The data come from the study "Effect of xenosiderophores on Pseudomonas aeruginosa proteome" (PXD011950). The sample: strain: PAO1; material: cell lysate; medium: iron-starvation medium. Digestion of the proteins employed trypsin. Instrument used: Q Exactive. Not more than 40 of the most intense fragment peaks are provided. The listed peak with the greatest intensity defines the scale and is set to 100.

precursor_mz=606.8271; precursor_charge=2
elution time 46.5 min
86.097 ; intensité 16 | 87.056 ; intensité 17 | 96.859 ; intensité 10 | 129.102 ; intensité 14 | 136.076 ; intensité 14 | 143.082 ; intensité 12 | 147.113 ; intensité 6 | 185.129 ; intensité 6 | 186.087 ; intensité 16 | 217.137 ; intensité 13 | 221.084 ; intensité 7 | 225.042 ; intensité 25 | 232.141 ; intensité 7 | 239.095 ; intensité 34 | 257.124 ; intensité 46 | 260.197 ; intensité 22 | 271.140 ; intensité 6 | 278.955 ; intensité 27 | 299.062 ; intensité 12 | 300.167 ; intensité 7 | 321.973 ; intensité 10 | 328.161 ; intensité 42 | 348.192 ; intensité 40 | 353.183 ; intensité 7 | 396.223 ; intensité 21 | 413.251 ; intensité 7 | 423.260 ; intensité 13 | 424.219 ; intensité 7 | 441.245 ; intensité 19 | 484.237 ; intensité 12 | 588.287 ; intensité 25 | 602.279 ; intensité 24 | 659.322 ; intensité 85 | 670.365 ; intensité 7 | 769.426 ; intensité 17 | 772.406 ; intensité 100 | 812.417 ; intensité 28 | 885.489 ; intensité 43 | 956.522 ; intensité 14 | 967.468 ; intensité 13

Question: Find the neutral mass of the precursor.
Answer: 1211.640 Da, obtained as 2 × (m/z − 1.00728).

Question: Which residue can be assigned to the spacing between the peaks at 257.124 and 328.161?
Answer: Delta = 71.037; match: alanine (A) (residue mass 71.037).

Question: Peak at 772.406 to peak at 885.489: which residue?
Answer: The two peaks differ by 113.083; this matches leucine or isoleucine (L/I), residue mass 113.084.

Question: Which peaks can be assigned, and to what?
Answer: 232.141 = y2, 588.287 = y5, 659.322 = y6, 772.406 = y7, 885.489 = y8, 956.522 = y9, 143.082 = b2, 257.124 = b3, 328.161 = b4, 441.245 = b5, 424.219 = b5-NH3, 300.167 = a4, 413.251 = a5, 185.129 = int. AL, 186.087 = int. AN, 86.097 = imm. L/I, 87.056 = imm. N

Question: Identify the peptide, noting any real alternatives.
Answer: AANALIANNQGR (very strong, 99%)

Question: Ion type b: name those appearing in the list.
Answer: b2, b3, b4 and b5.

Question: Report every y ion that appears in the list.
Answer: y2, y5, y6, y7, y8 and y9.

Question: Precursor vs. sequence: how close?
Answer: The deviation from the calculated m/z of 606.8258 is +2.1 ppm.